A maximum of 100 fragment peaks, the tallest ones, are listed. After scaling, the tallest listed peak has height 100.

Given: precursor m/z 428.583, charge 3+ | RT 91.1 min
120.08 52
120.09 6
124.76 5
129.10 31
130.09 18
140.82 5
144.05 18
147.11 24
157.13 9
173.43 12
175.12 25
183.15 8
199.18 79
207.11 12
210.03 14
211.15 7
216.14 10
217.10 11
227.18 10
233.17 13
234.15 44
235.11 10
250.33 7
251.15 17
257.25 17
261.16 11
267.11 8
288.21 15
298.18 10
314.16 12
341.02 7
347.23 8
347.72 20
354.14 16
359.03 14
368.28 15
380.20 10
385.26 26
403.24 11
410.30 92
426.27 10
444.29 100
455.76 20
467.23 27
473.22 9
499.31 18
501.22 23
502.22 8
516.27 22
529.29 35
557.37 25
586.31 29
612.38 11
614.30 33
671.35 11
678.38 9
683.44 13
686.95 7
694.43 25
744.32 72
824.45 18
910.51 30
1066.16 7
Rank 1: IIFSEHLPLSK
Match confidence: 99%
Lower-ranked matches: nothing close
Elemental formula: C61H98N14O16 | Backbone bonds with an ion: 8 of 10 | Species: Homo sapiens
What each peak is:
mz,ion
120.08,imm. F
129.10,y1-H2O
130.09,y1-NH3
147.11,y1
183.15,int LP-CO
199.18,a2
207.11,int FS-CO
211.15,int LP
216.14,y2-H2O
217.10,int FS-H2O
227.18,b2
233.17,int IF-CO
234.15,y2
235.11,int FS
251.15,int HL
261.16,int IF
267.11,int EH
298.18,int PLS
347.23,y3
347.72,y6++
354.14,int SEH
380.20,int EHL
403.24,y7-H2O++
426.27,y4-H2O
444.29,y4
455.76,y8++
467.23,int SEHL
529.29,y9++
557.37,y5
694.43,y6
910.51,y8

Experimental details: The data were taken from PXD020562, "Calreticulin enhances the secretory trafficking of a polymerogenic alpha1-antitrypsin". The sample analysed here came from Homo sapiens. Peptides were produced with trypsin as the protease. Fragmentation mode: HCD.